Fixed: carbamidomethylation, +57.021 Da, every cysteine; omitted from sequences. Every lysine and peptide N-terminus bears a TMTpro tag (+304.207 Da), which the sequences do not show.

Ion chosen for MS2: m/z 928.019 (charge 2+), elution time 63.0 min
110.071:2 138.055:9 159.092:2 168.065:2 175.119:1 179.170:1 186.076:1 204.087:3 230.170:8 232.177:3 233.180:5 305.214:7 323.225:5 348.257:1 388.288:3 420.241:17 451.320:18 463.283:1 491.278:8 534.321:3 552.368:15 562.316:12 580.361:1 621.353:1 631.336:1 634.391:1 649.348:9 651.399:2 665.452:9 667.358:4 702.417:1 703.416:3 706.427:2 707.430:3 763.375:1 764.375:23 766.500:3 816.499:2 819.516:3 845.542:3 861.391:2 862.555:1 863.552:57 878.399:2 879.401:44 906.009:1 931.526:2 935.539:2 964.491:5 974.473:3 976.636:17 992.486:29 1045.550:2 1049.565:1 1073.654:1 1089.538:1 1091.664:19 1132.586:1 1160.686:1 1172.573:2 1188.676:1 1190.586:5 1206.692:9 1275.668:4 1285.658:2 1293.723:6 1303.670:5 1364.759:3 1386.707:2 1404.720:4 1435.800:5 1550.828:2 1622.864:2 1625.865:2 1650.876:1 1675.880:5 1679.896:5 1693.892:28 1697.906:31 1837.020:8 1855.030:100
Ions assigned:
451.320,y1 +K
552.368,y2 +T
665.452,y3 +L
766.500,y4 +T
863.552,y5 +P
976.636,y6 +I
1091.664,y7 +D
1206.692,y8 +N(+0.98)
1293.723,y9 +S
1364.759,y10 +A
1435.800,y11 +A
420.241,b1 +D
491.278,b2 +A
562.316,b3 +A
649.348,b4 +S
764.375,b5 +N(+0.98)
879.401,b6 +D
992.486,b7 +I
1089.538,b8 +P
1190.586,b9 +T
1303.670,b10 +L
1404.720,b11 +T
845.542,y5-H2O
1073.654,y7-H2O
1188.676,y8-H2O
631.336,b4-H2O
861.391,b6-H2O
974.473,b7-H2O
1172.573,b9-H2O
1285.658,b10-H2O
1386.707,b11-H2O
463.283,a2
534.321,a3
621.353,a4
964.491,a7
1275.668,a10
1855.030,prec
305.214,tag ion
Best hit: DAASN(+0.98)DIPTLTK 99%
Formula: C68[13C]14H137N15[15N]4O28 | Calculated mass: 1854.0232 Da | Share of listed intensity explained: 73% | Bond coverage: 11 of 11 | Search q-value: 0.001 | Order not fixed by the main ion series: none

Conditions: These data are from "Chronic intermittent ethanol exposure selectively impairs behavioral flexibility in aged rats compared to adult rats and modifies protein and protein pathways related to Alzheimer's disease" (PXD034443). The sample derives from Rattus norvegicus. Sample details: material: hippocampus; time: aged (70 weeks old at start); tmt mix: ethanol gavage and water gavage rats; fraction: 18. Protein digestion was performed with trypsin. MS instrument: Q Exactive HF.